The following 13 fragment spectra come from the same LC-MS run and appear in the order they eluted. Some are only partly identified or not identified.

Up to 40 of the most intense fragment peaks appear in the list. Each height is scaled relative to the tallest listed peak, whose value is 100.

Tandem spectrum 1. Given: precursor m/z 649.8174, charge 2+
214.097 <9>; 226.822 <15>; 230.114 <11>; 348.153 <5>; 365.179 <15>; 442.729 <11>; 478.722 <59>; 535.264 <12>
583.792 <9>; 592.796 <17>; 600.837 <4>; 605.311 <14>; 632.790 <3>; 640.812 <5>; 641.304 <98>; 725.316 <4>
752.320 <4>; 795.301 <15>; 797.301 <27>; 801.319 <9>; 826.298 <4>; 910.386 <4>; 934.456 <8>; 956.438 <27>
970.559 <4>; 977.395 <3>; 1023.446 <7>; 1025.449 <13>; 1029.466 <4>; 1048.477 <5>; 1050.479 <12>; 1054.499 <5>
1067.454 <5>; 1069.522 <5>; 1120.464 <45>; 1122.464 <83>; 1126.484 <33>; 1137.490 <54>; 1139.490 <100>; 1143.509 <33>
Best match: [TMTpro]-NQASNDLPN, carrying a sodium ion in place of a proton (+21.982 Da) at an undetermined site
Confidence in the match: tentative
Could also be: none
Assignments:
214.097 <9> ?; 226.822 <15> ?; 230.114 <11> y2; 348.153 <5> ?; 365.179 <15> ?; 442.729 <11> ?; 478.722 <59> ?; 535.264 <12> ?
583.792 <9> ?; 592.796 <17> ?; 600.837 <4> ?; 605.311 <14> ?; 632.790 <3> ?; 640.812 <5> prec-H2O++; 641.304 <98> prec-NH3++; 725.316 <4> ?
752.320 <4> y7; 795.301 <15> ?; 797.301 <27> ?; 801.319 <9> ?; 826.298 <4> ?; 910.386 <4> ?; 934.456 <8> ?; 956.438 <27> b6
970.559 <4> ?; 977.395 <3> ?; 1023.446 <7> ?; 1025.449 <13> ?; 1029.466 <4> ?; 1048.477 <5> ?; 1050.479 <12> ?; 1054.499 <5> ?
1067.454 <5> ?; 1069.522 <5> b7; 1120.464 <45> ?; 1122.464 <83> ?; 1126.484 <33> ?; 1137.490 <54> ?; 1139.490 <100> ?; 1143.509 <33> ?

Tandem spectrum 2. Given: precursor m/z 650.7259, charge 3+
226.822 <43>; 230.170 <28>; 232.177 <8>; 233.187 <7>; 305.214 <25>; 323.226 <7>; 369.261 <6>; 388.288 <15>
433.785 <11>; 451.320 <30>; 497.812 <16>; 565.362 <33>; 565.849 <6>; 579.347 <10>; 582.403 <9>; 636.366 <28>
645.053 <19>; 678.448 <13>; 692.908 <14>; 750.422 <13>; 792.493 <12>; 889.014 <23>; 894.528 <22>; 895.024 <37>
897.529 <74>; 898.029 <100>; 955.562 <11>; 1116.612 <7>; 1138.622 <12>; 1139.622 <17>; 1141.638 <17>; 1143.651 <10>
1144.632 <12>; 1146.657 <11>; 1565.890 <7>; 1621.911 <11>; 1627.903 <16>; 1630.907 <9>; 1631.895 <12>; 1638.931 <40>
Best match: [TMTpro]-K[TMTpro]EQYNLNK[TMTpro] via the M+1 peak
Confidence in the match: confident
Could also be: none
Assignments:
226.822 <43> ?; 230.170 <28> ?; 232.177 <8> ?; 233.187 <7> ?; 305.214 <25> whole tag; 323.226 <7> ?; 369.261 <6> b1++; 388.288 <15> ?
433.785 <11> b2++; 451.320 <30> y1; 497.812 <16> b3++; 565.362 <33> y2; 565.849 <6> ?; 579.347 <10> b4++; 582.403 <9> ?; 636.366 <28> b5++
645.053 <19> ?; 678.448 <13> y3; 692.908 <14> b6++; 750.422 <13> ?; 792.493 <12> y4; 889.014 <23> ?; 894.528 <22> ?; 895.024 <37> ?
897.529 <74> ?; 898.029 <100> ?; 955.562 <11> y5; 1116.612 <7> ?; 1138.622 <12> ?; 1139.622 <17> ?; 1141.638 <17> ?; 1143.651 <10> ?
1144.632 <12> ?; 1146.657 <11> ?; 1565.890 <7> ?; 1621.911 <11> ?; 1627.903 <16> ?; 1630.907 <9> ?; 1631.895 <12> ?; 1638.931 <40> ?

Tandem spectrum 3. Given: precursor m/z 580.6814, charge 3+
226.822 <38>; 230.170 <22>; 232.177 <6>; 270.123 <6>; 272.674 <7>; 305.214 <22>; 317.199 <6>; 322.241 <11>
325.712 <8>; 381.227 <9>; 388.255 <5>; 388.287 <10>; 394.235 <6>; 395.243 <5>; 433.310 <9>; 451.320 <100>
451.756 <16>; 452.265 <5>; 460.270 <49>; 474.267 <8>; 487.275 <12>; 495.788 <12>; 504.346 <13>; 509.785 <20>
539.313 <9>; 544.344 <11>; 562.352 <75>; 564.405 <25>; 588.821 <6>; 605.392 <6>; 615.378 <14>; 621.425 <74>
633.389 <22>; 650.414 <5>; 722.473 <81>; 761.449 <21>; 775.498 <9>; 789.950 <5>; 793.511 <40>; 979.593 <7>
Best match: [TMTpro]-KAEQWATGLK[TMTpro]
Confidence in the match: leaning
Could also be: K[TMTpro]AEQWATGLK[TMTpro] - doubtful
Assignments (first sequence):
226.822 <38> ?; 230.170 <22> ?; 232.177 <6> ?; 270.123 <6> ?; 272.674 <7> ?; 305.214 <22> whole tag; 317.199 <6> b3++; 322.241 <11> ?
325.712 <8> ?; 381.227 <9> b4++; 388.255 <5> y5-H2O++; 388.287 <10> ?; 394.235 <6> ?; 395.243 <5> ?; 433.310 <9> b1; 451.320 <100> y1
451.756 <16> ?; 452.265 <5> ?; 460.270 <49> ?; 474.267 <8> b5++; 487.275 <12> ?; 495.788 <12> ?; 504.346 <13> b2; 509.785 <20> b6++
539.313 <9> ?; 544.344 <11> ?; 562.352 <75> ?; 564.405 <25> y2; 588.821 <6> b8++; 605.392 <6> a3; 615.378 <14> b3-H2O; 621.425 <74> y3
633.389 <22> b3; 650.414 <5> ?; 722.473 <81> y4; 761.449 <21> b4; 775.498 <9> y5-H2O; 789.950 <5> ?; 793.511 <40> y5; 979.593 <7> y6

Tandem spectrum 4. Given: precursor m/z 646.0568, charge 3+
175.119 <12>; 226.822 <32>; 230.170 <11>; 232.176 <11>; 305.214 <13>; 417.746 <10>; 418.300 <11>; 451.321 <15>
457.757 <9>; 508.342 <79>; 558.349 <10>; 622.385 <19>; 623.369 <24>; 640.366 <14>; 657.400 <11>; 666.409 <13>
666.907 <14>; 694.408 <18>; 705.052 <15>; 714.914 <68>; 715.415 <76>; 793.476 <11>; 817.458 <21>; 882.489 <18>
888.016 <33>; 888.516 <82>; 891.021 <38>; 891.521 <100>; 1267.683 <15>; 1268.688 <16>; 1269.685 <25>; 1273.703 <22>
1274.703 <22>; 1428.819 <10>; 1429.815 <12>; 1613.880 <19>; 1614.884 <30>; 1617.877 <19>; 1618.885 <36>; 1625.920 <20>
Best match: [TMTpro]-LMERPIVVAN[Deamidated]GK[TMTpro]
Confidence in the match: confident
Could also be: none
Assignments:
175.119 <12> ?; 226.822 <32> ?; 230.170 <11> ?; 232.176 <11> ?; 305.214 <13> whole tag; 417.746 <10> b4++; 418.300 <11> b1; 451.321 <15> y1
457.757 <9> b5-NH3++; 508.342 <79> y2; 558.349 <10> ?; 622.385 <19> ?; 623.369 <24> y3; 640.366 <14> ?; 657.400 <11> b9++; 666.409 <13> ?
666.907 <14> ?; 694.408 <18> y4; 705.052 <15> ?; 714.914 <68> b10++; 715.415 <76> b10++ iso1; 793.476 <11> y5; 817.458 <21> b4-NH3; 882.489 <18> ?
888.016 <33> ?; 888.516 <82> ?; 891.021 <38> ?; 891.521 <100> ?; 1267.683 <15> ?; 1268.688 <16> ?; 1269.685 <25> ?; 1273.703 <22> ?
1274.703 <22> ?; 1428.819 <10> b10; 1429.815 <12> b10 iso1; 1613.880 <19> ?; 1614.884 <30> ?; 1617.877 <19> ?; 1618.885 <36> ?; 1625.920 <20> ?

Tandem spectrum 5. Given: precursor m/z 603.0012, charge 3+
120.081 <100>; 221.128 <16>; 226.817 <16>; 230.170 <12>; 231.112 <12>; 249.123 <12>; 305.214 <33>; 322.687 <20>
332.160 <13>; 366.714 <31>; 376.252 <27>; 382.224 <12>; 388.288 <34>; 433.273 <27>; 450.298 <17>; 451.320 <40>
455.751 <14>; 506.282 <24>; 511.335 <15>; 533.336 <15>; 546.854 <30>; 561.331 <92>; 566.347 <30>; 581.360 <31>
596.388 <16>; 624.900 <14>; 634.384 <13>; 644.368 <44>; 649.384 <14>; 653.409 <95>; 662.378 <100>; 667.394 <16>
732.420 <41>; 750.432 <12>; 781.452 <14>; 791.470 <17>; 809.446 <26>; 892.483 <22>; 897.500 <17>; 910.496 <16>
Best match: [TMTpro]-AGQTFTFT[Dehydrated]TDK[TMTpro]
Confidence in the match: leaning
Could also be: [TMTpro]-AGQTFTFTT[Dehydrated]DK[TMTpro] - doubtful
Assignments (first sequence):
120.081 <100> imm. F; 221.128 <16> TF-CO internal; 226.817 <16> ?; 230.170 <12> ?; 231.112 <12> FT[Dehydrated] internal; 249.123 <12> TF internal; 305.214 <33> whole tag; 322.687 <20> ?
332.160 <13> TFT[Dehydrated] internal; 366.714 <31> y4-H2O++; 376.252 <27> b1; 382.224 <12> ?; 388.288 <34> ?; 433.273 <27> b2; 450.298 <17> ?; 451.320 <40> y1
455.751 <14> ?; 506.282 <24> ?; 511.335 <15> ?; 533.336 <15> a3; 546.854 <30> ?; 561.331 <92> b3; 566.347 <30> y2; 581.360 <31> ?
596.388 <16> ?; 624.900 <14> ?; 634.384 <13> a4; 644.368 <44> b4-H2O; 649.384 <14> y3-H2O; 653.409 <95> ?; 662.378 <100> b4; 667.394 <16> y3
732.420 <41> y4-H2O; 750.432 <12> y4; 781.452 <14> a5; 791.470 <17> ?; 809.446 <26> b5; 892.483 <22> b6-H2O; 897.500 <17> y5; 910.496 <16> b6

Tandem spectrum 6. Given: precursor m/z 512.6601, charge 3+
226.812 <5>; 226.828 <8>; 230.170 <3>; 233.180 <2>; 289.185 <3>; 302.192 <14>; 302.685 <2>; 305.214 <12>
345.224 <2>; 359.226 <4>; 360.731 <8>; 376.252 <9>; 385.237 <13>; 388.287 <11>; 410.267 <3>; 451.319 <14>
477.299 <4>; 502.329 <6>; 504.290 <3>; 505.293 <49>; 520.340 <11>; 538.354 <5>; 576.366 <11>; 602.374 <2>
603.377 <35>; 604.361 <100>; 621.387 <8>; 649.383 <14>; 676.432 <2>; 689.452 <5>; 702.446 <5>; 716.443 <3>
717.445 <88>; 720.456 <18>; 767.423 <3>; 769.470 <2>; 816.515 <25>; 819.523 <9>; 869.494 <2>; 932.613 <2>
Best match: [TMTpro]-AEVLVVTS[Dehydrated]K[TMTpro]
Confidence in the match: tentative
Could also be: [TMTpro]-AEVLVVT[Dehydrated]SK[TMTpro] - tentative
Assignments (first sequence):
226.812 <5> ?; 226.828 <8> ?; 230.170 <3> ?; 233.180 <2> ?; 289.185 <3> ?; 302.192 <14> y3-H2O++; 302.685 <2> y3-NH3++; 305.214 <12> whole tag
345.224 <2> ?; 359.226 <4> ?; 360.731 <8> y4++; 376.252 <9> b1; 385.237 <13> ?; 388.287 <11> ?; 410.267 <3> y5++; 451.319 <14> y1
477.299 <4> a2; 502.329 <6> y2-H2O; 504.290 <3> ?; 505.293 <49> b2; 520.340 <11> y2; 538.354 <5> ?; 576.366 <11> a3; 602.374 <2> ?
603.377 <35> y3-H2O; 604.361 <100> b3; 621.387 <8> y3; 649.383 <14> ?; 676.432 <2> ?; 689.452 <5> a4; 702.446 <5> y4-H2O; 716.443 <3> ?
717.445 <88> b4; 720.456 <18> y4; 767.423 <3> ?; 769.470 <2> ?; 816.515 <25> b5; 819.523 <9> y5; 869.494 <2> ?; 932.613 <2> y6

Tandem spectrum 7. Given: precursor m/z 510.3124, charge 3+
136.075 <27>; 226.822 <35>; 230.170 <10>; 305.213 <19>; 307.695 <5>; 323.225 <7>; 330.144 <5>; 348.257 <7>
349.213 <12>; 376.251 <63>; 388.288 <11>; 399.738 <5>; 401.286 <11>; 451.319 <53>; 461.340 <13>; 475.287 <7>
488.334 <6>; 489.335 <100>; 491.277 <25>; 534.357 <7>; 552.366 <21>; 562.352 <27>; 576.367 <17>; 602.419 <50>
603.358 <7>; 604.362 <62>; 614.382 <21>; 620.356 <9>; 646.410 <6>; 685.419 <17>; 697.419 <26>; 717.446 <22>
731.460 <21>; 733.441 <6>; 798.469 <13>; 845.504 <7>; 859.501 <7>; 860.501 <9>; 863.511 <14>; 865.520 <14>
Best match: [TMTpro]-AILETYT[Dehydrated]K[TMTpro]
Confidence in the match: doubtful
Could also be: [TMTpro]-AILET[Dehydrated]YTK[TMTpro] - doubtful
Assignments (first sequence):
136.075 <27> imm. Y; 226.822 <35> ?; 230.170 <10> ?; 305.213 <19> whole tag; 307.695 <5> ?; 323.225 <7> ?; 330.144 <5> ?; 348.257 <7> a1
349.213 <12> y3++; 376.251 <63> b1; 388.288 <11> ?; 399.738 <5> y4++; 401.286 <11> ?; 451.319 <53> y1; 461.340 <13> a2; 475.287 <7> ?
488.334 <6> ?; 489.335 <100> b2; 491.277 <25> ?; 534.357 <7> y2; 552.366 <21> ?; 562.352 <27> ?; 576.367 <17> ?; 602.419 <50> b3
603.358 <7> ?; 604.362 <62> ?; 614.382 <21> ?; 620.356 <9> ?; 646.410 <6> ?; 685.419 <17> ?; 697.419 <26> y3; 717.446 <22> ?
731.460 <21> b4; 733.441 <6> ?; 798.469 <13> y4; 845.504 <7> ?; 859.501 <7> ?; 860.501 <9> ?; 863.511 <14> ?; 865.520 <14> ?

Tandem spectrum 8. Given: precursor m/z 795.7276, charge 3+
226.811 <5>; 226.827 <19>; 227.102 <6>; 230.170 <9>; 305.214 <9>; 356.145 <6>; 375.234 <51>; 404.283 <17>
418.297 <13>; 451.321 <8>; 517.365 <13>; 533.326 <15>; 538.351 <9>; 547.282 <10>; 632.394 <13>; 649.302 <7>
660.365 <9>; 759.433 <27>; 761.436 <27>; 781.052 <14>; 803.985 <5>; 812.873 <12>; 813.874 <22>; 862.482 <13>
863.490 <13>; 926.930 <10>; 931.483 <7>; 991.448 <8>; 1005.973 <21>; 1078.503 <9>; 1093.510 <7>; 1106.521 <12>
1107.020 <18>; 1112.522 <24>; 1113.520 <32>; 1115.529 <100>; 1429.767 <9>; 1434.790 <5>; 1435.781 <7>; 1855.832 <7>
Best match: [TMTpro]-VEVETPEENTGDVIGDLSR plus a sodium ion in place of a proton (+21.982 Da), site not determined
Confidence in the match: fairly confident
Could also be: none
Assignments:
226.811 <5> ?; 226.827 <19> ?; 227.102 <6> ?; 230.170 <9> ?; 305.214 <9> whole tag; 356.145 <6> ?; 375.234 <51> y3; 404.283 <17> b1
418.297 <13> ?; 451.321 <8> ?; 517.365 <13> ?; 533.326 <15> b2; 538.351 <9> ?; 547.282 <10> y5; 632.394 <13> b3; 649.302 <7> y12++
660.365 <9> y6; 759.433 <27> y7; 761.436 <27> b4; 781.052 <14> ?; 803.985 <5> ?; 812.873 <12> y15++; 813.874 <22> ?; 862.482 <13> b5
863.490 <13> b5 iso1; 926.930 <10> y17++; 931.483 <7> y9; 991.448 <8> y18++; 1005.973 <21> ?; 1078.503 <9> ?; 1093.510 <7> ?; 1106.521 <12> ?
1107.020 <18> ?; 1112.522 <24> ?; 1113.520 <32> ?; 1115.529 <100> ?; 1429.767 <9> ?; 1434.790 <5> ?; 1435.781 <7> ?; 1855.832 <7> ?

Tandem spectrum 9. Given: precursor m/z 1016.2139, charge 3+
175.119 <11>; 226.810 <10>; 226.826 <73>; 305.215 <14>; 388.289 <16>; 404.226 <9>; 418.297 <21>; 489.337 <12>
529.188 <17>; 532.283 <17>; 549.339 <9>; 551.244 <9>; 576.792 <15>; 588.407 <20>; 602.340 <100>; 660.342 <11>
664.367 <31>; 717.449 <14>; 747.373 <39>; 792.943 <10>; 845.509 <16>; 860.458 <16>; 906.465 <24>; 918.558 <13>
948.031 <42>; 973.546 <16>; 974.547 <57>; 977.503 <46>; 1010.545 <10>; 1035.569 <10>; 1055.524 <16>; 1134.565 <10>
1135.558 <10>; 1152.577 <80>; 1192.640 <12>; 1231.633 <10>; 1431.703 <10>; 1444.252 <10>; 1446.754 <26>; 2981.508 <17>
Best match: [TMTpro]-LMDNQAPTTSVK[TMTpro]PPSGPN[Deamidated]GAWLR
Confidence in the match: fairly confident
Could also be: none
Assignments:
175.119 <11> y1; 226.810 <10> ?; 226.826 <73> ?; 305.215 <14> whole tag; 388.289 <16> ?; 404.226 <9> ?; 418.297 <21> b1; 489.337 <12> ?
529.188 <17> ?; 532.283 <17> ?; 549.339 <9> b2; 551.244 <9> PPSGPN[Deamidated] internal; 576.792 <15> y11++; 588.407 <20> ?; 602.340 <100> y5; 660.342 <11> ?
664.367 <31> b3; 717.449 <14> ?; 747.373 <39> ?; 792.943 <10> y12++; 845.509 <16> ?; 860.458 <16> ?; 906.465 <24> b5; 918.558 <13> PTTSVK[TMTpro] internal
948.031 <42> b12++; 973.546 <16> ?; 974.547 <57> ?; 977.503 <46> b6; 1010.545 <10> prec-NH3+++; 1035.569 <10> y17++; 1055.524 <16> y10; 1134.565 <10> y11-H2O
1135.558 <10> y11-NH3; 1152.577 <80> y11; 1192.640 <12> ?; 1231.633 <10> ?; 1431.703 <10> ?; 1444.252 <10> ?; 1446.754 <26> ?; 2981.508 <17> ?

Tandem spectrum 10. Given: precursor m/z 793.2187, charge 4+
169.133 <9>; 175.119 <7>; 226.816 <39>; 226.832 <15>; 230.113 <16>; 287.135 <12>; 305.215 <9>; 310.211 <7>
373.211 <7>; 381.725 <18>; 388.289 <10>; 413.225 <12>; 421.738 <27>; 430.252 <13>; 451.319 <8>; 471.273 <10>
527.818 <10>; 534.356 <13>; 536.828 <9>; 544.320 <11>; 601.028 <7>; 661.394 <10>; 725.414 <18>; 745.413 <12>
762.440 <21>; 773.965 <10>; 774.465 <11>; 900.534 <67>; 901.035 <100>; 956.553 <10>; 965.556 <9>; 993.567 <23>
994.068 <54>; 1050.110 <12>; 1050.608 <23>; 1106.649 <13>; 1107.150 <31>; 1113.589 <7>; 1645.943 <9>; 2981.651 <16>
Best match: TK[TMTpro]NNPVLIGEPGVGK[TMTpro]TAIVEGLAQR
Confidence in the match: fairly confident
Could also be: none
Assignments:
169.133 <9> ?; 175.119 <7> y1; 226.816 <39> ?; 226.832 <15> ?; 230.113 <16> ?; 287.135 <12> ?; 305.215 <9> whole tag; 310.211 <7> PVL internal
373.211 <7> b4-NH3++; 381.725 <18> b4++; 388.289 <10> ?; 413.225 <12> ?; 421.738 <27> b5-NH3++; 430.252 <13> b5++; 451.319 <8> ?; 471.273 <10> b6-NH3++
527.818 <10> b7-NH3++; 534.356 <13> b2; 536.828 <9> ?; 544.320 <11> y5; 601.028 <7> ?; 661.394 <10> K[TMTpro]NN internal; 725.414 <18> ?; 745.413 <12> b4-NH3
762.440 <21> b4; 773.965 <10> y12++; 774.465 <11> y12++ iso1; 900.534 <67> y15++; 901.035 <100> y15++ iso1; 956.553 <10> y9; 965.556 <9> ?; 993.567 <23> y17++
994.068 <54> y17++ iso1; 1050.110 <12> y18++; 1050.608 <23> y18++ iso1; 1106.649 <13> y19++; 1107.150 <31> y19++ iso1; 1113.589 <7> ?; 1645.943 <9> ?; 2981.651 <16> ?

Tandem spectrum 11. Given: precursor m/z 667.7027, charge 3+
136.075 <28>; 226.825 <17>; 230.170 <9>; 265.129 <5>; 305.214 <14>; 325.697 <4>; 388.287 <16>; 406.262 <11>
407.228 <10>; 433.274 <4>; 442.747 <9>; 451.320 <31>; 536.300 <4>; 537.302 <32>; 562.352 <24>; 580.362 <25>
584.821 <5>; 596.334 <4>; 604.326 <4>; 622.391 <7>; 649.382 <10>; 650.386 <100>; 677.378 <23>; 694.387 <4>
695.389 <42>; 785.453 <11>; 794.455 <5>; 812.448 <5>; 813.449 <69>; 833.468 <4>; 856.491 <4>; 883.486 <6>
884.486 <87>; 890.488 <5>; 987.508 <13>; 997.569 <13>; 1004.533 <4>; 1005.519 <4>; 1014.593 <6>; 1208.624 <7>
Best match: no peptide assigned

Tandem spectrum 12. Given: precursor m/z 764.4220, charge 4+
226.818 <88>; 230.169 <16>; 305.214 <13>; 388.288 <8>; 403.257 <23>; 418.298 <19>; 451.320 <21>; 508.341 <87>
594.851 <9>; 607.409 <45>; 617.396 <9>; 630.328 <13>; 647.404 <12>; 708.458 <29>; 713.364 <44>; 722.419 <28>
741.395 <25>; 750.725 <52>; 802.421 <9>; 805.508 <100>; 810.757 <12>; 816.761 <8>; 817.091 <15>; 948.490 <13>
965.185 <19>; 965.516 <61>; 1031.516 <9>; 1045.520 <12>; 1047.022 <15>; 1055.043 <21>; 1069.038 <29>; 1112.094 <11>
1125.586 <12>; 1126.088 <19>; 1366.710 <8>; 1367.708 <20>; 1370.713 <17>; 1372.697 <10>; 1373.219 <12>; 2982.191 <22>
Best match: [TMTpro]-LGTAEGDAWNK[TMTpro]DTFIPTVGK[TMTpro] with a sodium ion in place of a proton (+21.982 Da) (unlocalised)
Confidence in the match: fairly confident
Could also be: none
Assignments:
226.818 <88> ?; 230.169 <16> ?; 305.214 <13> whole tag; 388.288 <8> ?; 403.257 <23> y5++; 418.298 <19> b1; 451.320 <21> y1; 508.341 <87> y2
594.851 <9> ?; 607.409 <45> y3; 617.396 <9> ?; 630.328 <13> ?; 647.404 <12> b4; 708.458 <29> y4; 713.364 <44> ?; 722.419 <28> ?
741.395 <25> ?; 750.725 <52> ?; 802.421 <9> ?; 805.508 <100> y5; 810.757 <12> ?; 816.761 <8> ?; 817.091 <15> ?; 948.490 <13> b7
965.185 <19> ?; 965.516 <61> ?; 1031.516 <9> ?; 1045.520 <12> ?; 1047.022 <15> ?; 1055.043 <21> ?; 1069.038 <29> b14++; 1112.094 <11> ?
1125.586 <12> b15++; 1126.088 <19> b15++ iso1; 1366.710 <8> ?; 1367.708 <20> ?; 1370.713 <17> ?; 1372.697 <10> ?; 1373.219 <12> ?; 2982.191 <22> ?

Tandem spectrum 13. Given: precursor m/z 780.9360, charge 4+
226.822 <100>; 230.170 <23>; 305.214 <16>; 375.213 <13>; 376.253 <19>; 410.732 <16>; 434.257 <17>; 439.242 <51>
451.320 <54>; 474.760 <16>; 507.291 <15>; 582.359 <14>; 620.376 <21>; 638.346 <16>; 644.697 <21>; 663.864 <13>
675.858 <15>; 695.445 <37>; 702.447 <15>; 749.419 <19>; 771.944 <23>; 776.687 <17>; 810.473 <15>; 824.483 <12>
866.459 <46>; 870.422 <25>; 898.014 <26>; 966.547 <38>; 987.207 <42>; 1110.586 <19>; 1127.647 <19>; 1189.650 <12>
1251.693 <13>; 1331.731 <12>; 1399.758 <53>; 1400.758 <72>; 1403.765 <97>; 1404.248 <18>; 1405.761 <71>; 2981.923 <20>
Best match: [TMTpro]-AMIEAGAAAVHFEDQLASVK[TMTpro]K[TMTpro], carrying a sodium ion in place of a proton (+21.982 Da) at an undetermined site
Confidence in the match: tentative
Could also be: none
Assignments:
226.822 <100> ?; 230.170 <23> ?; 305.214 <16> whole tag; 375.213 <13> ?; 376.253 <19> b1; 410.732 <16> ?; 434.257 <17> ?; 439.242 <51> ?
451.320 <54> y1; 474.760 <16> ?; 507.291 <15> b2; 582.359 <14> ?; 620.376 <21> b3; 638.346 <16> ?; 644.697 <21> y11+++; 663.864 <13> b11++
675.858 <15> ?; 695.445 <37> ?; 702.447 <15> ?; 749.419 <19> b4; 771.944 <23> ?; 776.687 <17> prec-NH3++++; 810.473 <15> ?; 824.483 <12> y9++
866.459 <46> ?; 870.422 <25> b14++; 898.014 <26> y10++; 966.547 <38> y11++; 987.207 <42> ?; 1110.586 <19> ?; 1127.647 <19> ?; 1189.650 <12> b10
1251.693 <13> ?; 1331.731 <12> ?; 1399.758 <53> ?; 1400.758 <72> ?; 1403.765 <97> ?; 1404.248 <18> ?; 1405.761 <71> ?; 2981.923 <20> ?

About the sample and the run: Proteolysis was carried out with trypsin. Analysis was carried out on Orbitrap Fusion Lumos.